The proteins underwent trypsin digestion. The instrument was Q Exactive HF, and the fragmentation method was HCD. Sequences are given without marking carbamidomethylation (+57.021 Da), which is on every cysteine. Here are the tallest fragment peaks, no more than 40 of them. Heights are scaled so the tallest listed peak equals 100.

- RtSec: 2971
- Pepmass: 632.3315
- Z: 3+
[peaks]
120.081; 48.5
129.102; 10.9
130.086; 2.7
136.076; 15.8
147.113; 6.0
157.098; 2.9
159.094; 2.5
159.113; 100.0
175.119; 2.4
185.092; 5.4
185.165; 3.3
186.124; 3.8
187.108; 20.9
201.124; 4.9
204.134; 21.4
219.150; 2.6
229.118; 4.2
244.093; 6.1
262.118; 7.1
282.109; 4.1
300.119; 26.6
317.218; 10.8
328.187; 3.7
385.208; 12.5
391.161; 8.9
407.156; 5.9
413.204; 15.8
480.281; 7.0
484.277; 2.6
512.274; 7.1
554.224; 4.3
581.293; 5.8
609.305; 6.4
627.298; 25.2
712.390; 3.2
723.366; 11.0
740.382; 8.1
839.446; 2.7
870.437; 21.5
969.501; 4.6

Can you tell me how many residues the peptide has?
Peptide length = 17 residues.

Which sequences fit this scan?
SVPSDIVDLVFNEYIGK
Probability: 0.99

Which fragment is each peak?
159.113 is y_3++, 120.081 is imm(F), 300.119 is int(PSD), 627.298 is int(PSDIVD), 870.437 is y_7, 204.134 is y_2, 187.108 is b_2, 413.204 is int(PSDI), 136.076 is imm(Y), 723.366 is y_6, 129.102 is y_1-H2O, 317.218 is y_3, 391.161 is int(FNE), 512.274 is int(PSDIV), 262.118 is int(FN), 480.281 is y_4, 244.093 is int(NE), 147.113 is y_1, 407.156 is int(NEY), 581.293 is b_6-H2O, 185.092 is int(PS), 201.124 is int(DI-CO), 969.501 is y_8, 554.224 is int(FNEY), 229.118 is int(DI), 282.109 is int(PSD-H2O), 186.124 is y_2-H2O, 328.187 is int(DIV), 157.098 is int(PS-CO), 130.086 is y_1-NH3